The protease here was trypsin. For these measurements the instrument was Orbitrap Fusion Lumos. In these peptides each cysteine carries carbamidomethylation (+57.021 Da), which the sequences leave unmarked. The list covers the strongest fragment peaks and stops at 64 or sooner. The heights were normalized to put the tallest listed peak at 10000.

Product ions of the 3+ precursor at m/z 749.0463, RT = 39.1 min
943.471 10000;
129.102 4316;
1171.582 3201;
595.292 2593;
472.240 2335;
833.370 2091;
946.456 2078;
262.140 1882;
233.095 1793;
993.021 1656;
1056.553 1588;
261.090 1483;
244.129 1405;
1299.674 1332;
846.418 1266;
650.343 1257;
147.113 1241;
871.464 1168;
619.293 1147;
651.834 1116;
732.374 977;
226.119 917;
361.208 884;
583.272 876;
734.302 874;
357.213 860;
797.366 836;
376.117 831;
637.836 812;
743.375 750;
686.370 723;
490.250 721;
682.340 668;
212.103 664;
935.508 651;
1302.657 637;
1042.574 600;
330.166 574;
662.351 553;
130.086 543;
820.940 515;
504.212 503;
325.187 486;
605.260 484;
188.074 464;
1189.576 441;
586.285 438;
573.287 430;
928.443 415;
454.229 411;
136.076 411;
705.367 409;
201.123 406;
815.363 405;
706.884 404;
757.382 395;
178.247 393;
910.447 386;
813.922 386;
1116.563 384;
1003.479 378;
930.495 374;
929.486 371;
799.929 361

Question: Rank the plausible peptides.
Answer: MEDKTEVIKDLPNIEEVDK
Certainty: 99%
Next best: none close

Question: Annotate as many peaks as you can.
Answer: y1-H2O at 129.10, y1-NH3 at 130.09, y1 at 147.11, int(PN) at 212.10, a2 at 233.10, y2-H2O at 244.13, b2 at 261.09, y2 at 262.14, int(LPN) at 325.19, int(TEV) at 330.17, int(IKD) at 357.21, y3 at 361.21, b3 at 376.12, int(PNIE) at 454.23, y8^2 at 472.24, y4 at 490.25, b4 at 504.21, int(PNIEE) at 583.27, b10^2 at 595.29, b5 at 605.26, y5 at 619.29, y11^2 at 650.34, b11^2 at 651.83, y17^3 at 662.35, int(PNIEEV) at 682.34, y18^3 at 705.37, y12^2 at 706.88, y6 at 732.37, b6 at 734.30, prec-NH3^3 at 743.38, b13^2 at 757.38, b14^2 at 813.92, b7-H2O at 815.36, y14^2 at 820.94, b7 at 833.37, y7 at 846.42, y15^2 at 871.46, b8-H2O at 928.44, y16^2 at 935.51, y8 at 943.47, b8 at 946.46, y17^2 at 993.02, y9 at 1056.55, y10 at 1171.58, b10 at 1189.58, y11 at 1299.67, b11 at 1302.66